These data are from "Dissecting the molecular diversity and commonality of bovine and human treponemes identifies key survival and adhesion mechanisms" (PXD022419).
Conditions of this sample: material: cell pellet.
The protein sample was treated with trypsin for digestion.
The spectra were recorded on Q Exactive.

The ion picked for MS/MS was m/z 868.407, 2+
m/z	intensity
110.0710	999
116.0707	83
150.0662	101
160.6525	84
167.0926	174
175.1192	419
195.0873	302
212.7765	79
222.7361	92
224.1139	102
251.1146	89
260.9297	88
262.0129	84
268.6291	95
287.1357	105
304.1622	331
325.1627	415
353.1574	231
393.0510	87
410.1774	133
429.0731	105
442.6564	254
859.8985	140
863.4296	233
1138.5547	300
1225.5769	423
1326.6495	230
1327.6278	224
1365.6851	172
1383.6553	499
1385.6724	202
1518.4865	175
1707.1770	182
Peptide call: TGGHGTSGAFGPYLEER
Assignment confidence: probable, 90%
Lower-ranked matches: none found
Modified residues: none | Chemical formula: C75H110N22O26 | Theoretical neutral mass: 1734.7962 Da | Intensity explained: 65% | Bond coverage: 7 of 16 | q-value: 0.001 | Neutral mass: 1734.799 Da | Cleavage: one end was not made by the enzyme | Order not fixed by the main ion series: T1-H4, G8-F10, G11-E15
Peak assignments:
175.1192 y1
304.1622 y2
863.4296 y7
1138.5547 y10
1225.5769 y11
1383.6553 y13
353.1574 b4
410.1774 b5
287.1357 y2-NH3
325.1627 a4
859.8985 precursor-NH3^2
167.0926 GH-CO internal
195.0873 GH internal
110.0710 Imm-H